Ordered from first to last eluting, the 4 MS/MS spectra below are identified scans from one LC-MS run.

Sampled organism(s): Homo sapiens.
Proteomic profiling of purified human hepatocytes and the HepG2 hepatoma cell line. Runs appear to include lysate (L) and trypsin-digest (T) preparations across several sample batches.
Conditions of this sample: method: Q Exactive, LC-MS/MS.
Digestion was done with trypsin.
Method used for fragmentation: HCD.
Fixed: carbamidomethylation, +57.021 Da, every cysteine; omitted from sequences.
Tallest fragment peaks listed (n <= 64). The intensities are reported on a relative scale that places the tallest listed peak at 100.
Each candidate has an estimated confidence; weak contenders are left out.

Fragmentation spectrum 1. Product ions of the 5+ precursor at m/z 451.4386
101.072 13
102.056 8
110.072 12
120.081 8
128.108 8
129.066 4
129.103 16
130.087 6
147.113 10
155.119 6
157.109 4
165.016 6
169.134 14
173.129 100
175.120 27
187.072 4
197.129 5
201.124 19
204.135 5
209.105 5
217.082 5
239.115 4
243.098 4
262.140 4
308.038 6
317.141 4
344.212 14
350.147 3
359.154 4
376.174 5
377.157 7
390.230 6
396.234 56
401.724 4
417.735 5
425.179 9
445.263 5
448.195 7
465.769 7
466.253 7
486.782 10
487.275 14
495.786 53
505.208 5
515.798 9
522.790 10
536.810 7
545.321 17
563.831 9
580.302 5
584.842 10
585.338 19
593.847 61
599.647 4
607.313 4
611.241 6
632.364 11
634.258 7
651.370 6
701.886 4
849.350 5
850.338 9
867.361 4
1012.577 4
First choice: TVQQHAGETDPVTTMRAVRR
Match probability: 0.90
Chemical formula: C92H157N33O31S | Precursor error: +5.4 ppm | From protein: Hydroxyacylglutathione hydrolase, mitochondrial (HAGH, Q16775) | Position in protein: 279-298 | Taxon: Homo sapiens | Residues whose order the peaks leave open: T1-V2, H5-E8, T9-D10, T14-R19
Peak assignments: imm. Q at 101.07 | imm. E at 102.06 | imm. H at 110.07 | internal AG at 129.07 | y_1-H2O at 157.11 | internal PV-CO at 169.13 | a_2 at 173.13 | y_1 at 175.12 | internal GE at 187.07 | internal PV at 197.13 | b_2 at 201.12 | internal HA at 209.11 | internal TD at 217.08 | internal AGET at 359.15 | y_10+++ at 396.23 | y_7++ at 445.26 | y_8-H2O++ at 486.78 | y_8-NH3++ at 487.28 | y_8++ at 495.79 | y_9-NH3++ at 536.81 | y_9++ at 545.32 | y_10-H2O++ at 584.84 | y_10-NH3++ at 585.34 | y_10++ at 593.85 | y_16+++ at 599.65 | y_12++ at 701.89

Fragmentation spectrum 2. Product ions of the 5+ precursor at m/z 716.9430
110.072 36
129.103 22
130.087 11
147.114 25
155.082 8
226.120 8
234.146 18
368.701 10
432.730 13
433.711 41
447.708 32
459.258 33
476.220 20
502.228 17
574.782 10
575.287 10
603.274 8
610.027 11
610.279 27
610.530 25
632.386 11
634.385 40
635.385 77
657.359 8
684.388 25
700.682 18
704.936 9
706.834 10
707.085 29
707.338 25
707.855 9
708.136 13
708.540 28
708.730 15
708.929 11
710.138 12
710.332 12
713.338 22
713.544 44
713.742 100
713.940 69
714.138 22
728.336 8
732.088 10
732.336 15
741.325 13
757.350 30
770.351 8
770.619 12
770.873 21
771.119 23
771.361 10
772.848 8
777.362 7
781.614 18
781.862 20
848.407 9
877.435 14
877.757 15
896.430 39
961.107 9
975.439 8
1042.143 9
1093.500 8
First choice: TERDTPGHGSGWAETPRTDRGGDSIGETPTPGASK
Match probability: 0.90
Chemical formula: C147H230N48O57 | Precursor error: +5.9 ppm | From protein: Splicing factor 3B subunit 1 (SF3B1, O75533) | Position in protein: 299-333 | Taxon: Homo sapiens | Residues whose order the peaks leave open: T1-D4, P6-G7, G11-E14, T15-T28, P29-T30, P31-A33
Peak assignments: imm. H at 110.07 | y_1-H2O at 129.10 | y_1-NH3 at 130.09 | y_1 at 147.11 | internal PGA at 226.12 | y_2 at 234.15 | b_8++ at 447.71 | y_5 at 459.26 | b_9++ at 476.22 | b_4 at 502.23 | b_5 at 603.27 | y_7 at 657.36 | y_21+++ at 700.68 | parent-H2O^5 at 713.34 | parent-H2O^5 isotope at 713.54 | parent-H2O^5 2nd isotope at 713.74 | parent-H2O^5 3rd isotope at 713.94 | b_14++ at 741.33 | b_7 at 757.35 | y_25+++ at 848.41 | y_27+++ at 896.43 | b_28+++ at 975.44

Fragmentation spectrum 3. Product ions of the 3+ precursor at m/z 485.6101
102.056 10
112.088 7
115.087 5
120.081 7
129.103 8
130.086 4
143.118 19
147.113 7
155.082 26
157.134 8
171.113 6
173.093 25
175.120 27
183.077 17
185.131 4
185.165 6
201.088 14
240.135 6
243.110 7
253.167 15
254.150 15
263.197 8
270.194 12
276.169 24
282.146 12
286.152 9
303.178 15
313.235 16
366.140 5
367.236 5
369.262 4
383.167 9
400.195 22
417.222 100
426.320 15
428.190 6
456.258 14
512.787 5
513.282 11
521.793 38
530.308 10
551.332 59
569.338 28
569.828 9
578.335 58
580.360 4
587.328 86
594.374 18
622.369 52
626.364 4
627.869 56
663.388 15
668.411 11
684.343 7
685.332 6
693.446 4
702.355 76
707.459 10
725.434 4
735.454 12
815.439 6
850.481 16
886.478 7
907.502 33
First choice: EAVLRAIDGINQR
Match probability: 0.99
Chemical formula: C61H107N21O20 | Precursor error: +5.7 ppm | From protein: Cathelicidin antimicrobial peptide (CAMP, P49913) | Position in protein: 37-49 | Taxon: Homo sapiens | Residues whose order the peaks leave open: none
Peak assignments: a_1 at 102.06 | imm. R-NH3 at 112.09 | internal AV-CO at 143.12 | internal AV at 171.11 | a_2 at 173.09 | y_1 at 175.12 | b_2-H2O at 183.08 | b_2 at 201.09 | internal NQ at 243.11 | internal LR at 270.19 | b_5-H2O++ at 276.17 | b_3-H2O at 282.15 | y_2-NH3 at 286.15 | y_2 at 303.18 | internal VLR at 369.26 | y_3-NH3 at 400.20 | y_3 at 417.22 | internal RAID at 456.26 | y_9-H2O++ at 512.79 | y_4-NH3 at 513.28 | y_9++ at 521.79 | y_4 at 530.31 | b_5-H2O at 551.33 | b_5 at 569.34 | y_10++ at 578.34 | y_5 at 587.33 | b_6-H2O at 622.37 | y_11++ at 627.87 | y_12++ at 663.39 | y_6-H2O at 684.34 | y_6-NH3 at 685.33 | y_6 at 702.36 | b_7-H2O at 735.45 | y_7 at 815.44 | b_8-H2O at 850.48 | y_8 at 886.48 | b_9-H2O at 907.50

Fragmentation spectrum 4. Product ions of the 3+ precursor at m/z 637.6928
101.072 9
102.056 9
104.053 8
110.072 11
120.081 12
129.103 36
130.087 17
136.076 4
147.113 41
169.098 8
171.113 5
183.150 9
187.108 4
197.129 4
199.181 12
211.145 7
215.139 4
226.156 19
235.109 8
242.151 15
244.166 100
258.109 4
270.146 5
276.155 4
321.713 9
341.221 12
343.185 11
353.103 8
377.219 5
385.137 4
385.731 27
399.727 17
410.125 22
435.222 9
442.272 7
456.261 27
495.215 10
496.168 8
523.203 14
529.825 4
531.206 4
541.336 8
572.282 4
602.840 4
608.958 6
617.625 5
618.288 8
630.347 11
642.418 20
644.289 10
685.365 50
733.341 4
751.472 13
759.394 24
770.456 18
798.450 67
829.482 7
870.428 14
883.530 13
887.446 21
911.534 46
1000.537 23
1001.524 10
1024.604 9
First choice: IARN[+0.9840]TQIIIQEESGIPK
Match probability: 0.90
Also possible: IARNTQ[+0.9840]IIIQEESGIPK, probability 0.05
The fragments leave the site open.
Chemical formula: C83H143N23O28 | Precursor error: +4.9 ppm | From protein: Methylmalonyl-CoA mutase, mitochondrial (MMUT, P22033) | Position in protein: 404-420 | Taxon: Homo sapiens | Residues whose order the peaks leave open: I1-N4, T5-Q6, E12-I15
Peak assignments (first sequence): imm. Q at 101.07 | imm. E at 102.06 | y_1-H2O at 129.10 | y_1-NH3 at 130.09 | y_1 at 147.11 | internal GI at 171.11 | internal IP-CO at 183.15 | internal IP at 211.15 | y_2-H2O at 226.16 | y_5-H2O++ at 242.15 | y_2 at 244.17 | internal QE at 258.11 | b_5-H2O++ at 270.15 | b_6++ at 343.19 | b_7++ at 399.73 | y_8-H2O++ at 435.22 | b_4 at 456.26 | y_6 at 630.35 | b_6 at 685.37 | y_7 at 759.39 | a_7 at 770.46 | b_7 at 798.45 | y_8-NH3 at 870.43 | y_8 at 887.45 | b_8 at 911.53 | y_9 at 1000.54 | b_9 at 1024.60